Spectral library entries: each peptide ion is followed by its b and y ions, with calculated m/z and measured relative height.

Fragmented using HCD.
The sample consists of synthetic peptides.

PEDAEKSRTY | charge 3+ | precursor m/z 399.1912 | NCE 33
[854.44 120] <y7>
[783.40 130] <y6>
[654.36 420] <y5>
[549.76 140] <y9++>
[542.21 30] <b5>
[526.26 999] <y4>
[485.24 130] <y8++>
[457.22 50] <b8++>
[439.23 100] <y3>
[427.72 120] <y7++>
[413.17 180] <b4>
[392.20 20] <y6++>
[342.13 370] <b3>
[327.68 90] <y5++>
[283.13 90] <y2>
[227.10 120] <b2>
[182.08 90] <y1>

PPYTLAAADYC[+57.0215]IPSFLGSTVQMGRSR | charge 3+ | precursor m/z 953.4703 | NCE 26
[1381.18 190] <y25++>
[1336.62 90] <b12>
[1332.65 320] <y24++>
[1251.12 350] <y23++>
[1223.54 30] <b11>
[1200.59 260] <y22++>
[1191.63 40] <y11>
[1144.05 829] <y21++>
[1108.53 769] <y20++>
[1073.01 539] <y19++>
[1037.50 430] <y18++>
[979.98 999] <y17++>
[900.45 380] <b9>
[898.45 230] <y16++>
[818.44 50] <y15++>
[785.42 110] <b8>
[761.89 290] <y14++>
[714.38 110] <b7>
[643.34 290] <b6>
[572.31 270] <b5>
[459.22 200] <b4>
[358.18 180] <b3>
[195.11 60] <b2>
[175.12 220] <y1>

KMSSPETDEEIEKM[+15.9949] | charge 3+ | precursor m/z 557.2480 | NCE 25
[1134.46 160] <b10>
[1010.43 80] <y8>
[1005.42 170] <b9>
[909.39 160] <y7>
[876.38 270] <b8>
[794.36 230] <y6>
[761.35 210] <b7>
[752.85 10] <b13++>
[688.80 30] <b12++>
[665.32 549] <y5>
[662.28 40] <y11++>
[660.30 549] <b6>
[624.28 60] <b11++>
[618.77 100] <y10++>
[567.73 250] <b10++>
[536.27 999] <y4>
[531.26 70] <b5>
[505.72 200] <y8++>
[503.21 230] <b9++>
[455.20 110] <y7++>
[438.69 140] <b8++>
[434.21 400] <b4>
[423.19 839] <y3>
[397.68 90] <y6++>
[381.18 150] <b7++>
[347.17 100] <b3>
[333.16 50] <y5++>
[330.65 180] <b6++>
[294.15 519] <y2>
[268.64 240] <y4++>
[266.13 50] <b5++>
[260.14 70] <b2>
[166.05 500] <y1>

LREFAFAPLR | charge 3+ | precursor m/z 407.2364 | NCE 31
[835.45 30] <b7>
[764.41 290] <b6>
[674.40 10] <y6>
[617.34 519] <b5>
[603.36 250] <y5>
[546.30 200] <b4>
[456.29 390] <y4>
[399.24 60] <b3>
[385.26 999] <y3>
[309.17 10] <b5++>
[288.20 140] <y2>
[270.19 30] <b2>
[228.65 20] <y4++>
[193.13 260] <y3++>
[175.12 270] <y1>

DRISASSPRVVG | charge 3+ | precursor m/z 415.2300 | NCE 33
[717.35 50] <b7>
[701.39 120] <y7>
[630.32 170] <b6>
[614.36 220] <y6>
[584.83 40] <b11++>
[543.29 310] <b5>
[535.29 130] <b10++>
[527.33 999] <y5>
[485.76 569] <b9++>
[472.25 270] <b4>
[430.28 50] <y4>
[385.22 110] <b3>
[315.66 20] <b6++>
[272.14 100] <b2>
[264.17 130] <y5++>
[236.63 20] <b4++>
[175.11 50] <y2>

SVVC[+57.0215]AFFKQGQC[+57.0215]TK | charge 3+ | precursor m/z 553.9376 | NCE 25
[1143.56 10] <y9>
[996.49 20] <y8>
[849.42 20] <y7>
[786.89 10] <y13++>
[737.35 999] <y12++>
[721.33 30] <y6>
[687.82 340] <y11++>
[607.80 130] <y10++>
[593.27 30] <y5>
[572.28 40] <y9++>
[425.22 10] <y7++>
[286.18 30] <b3>
[187.11 180] <b2>

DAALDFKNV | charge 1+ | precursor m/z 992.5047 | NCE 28
[877.48 210] <y8>
[875.43 809] <b8>
[806.44 200] <y7>
[761.38 230] <b7>
[735.40 190] <y6>
[633.29 689] <b6>
[622.32 480] <y5>
[507.29 809] <y4>
[486.22 989] <b5>
[371.19 410] <b4>
[360.22 989] <y3>
[258.11 999] <b3>
[232.13 120] <y2>
[187.07 180] <b2>

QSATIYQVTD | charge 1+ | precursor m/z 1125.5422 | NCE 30
[891.46 312] <b8>
[792.39 234] <b7>
[664.33 297] <b6>
[625.28 187] <y5>
[501.27 468] <b5>
[462.22 219] <y4>
[388.18 999] <b4>
[287.14 281] <b3>
[216.10 484] <b2>

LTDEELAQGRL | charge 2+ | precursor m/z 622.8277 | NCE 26
[1131.56 348] <y10>
[1030.52 999] <y9>
[915.49 326] <y8>
[900.43 79] <b8>
[786.45 359] <y7>
[772.37 90] <b7>
[701.34 123] <b6>
[657.40 618] <y6>
[588.25 247] <b5>
[566.29 101] <y10++>
[557.28 202] <b10++>
[544.32 842] <y5>
[473.28 427] <y4>
[459.21 112] <b4>
[345.22 348] <y3>
[330.17 112] <b3>
[288.20 56] <y2>
[215.14 427] <b2>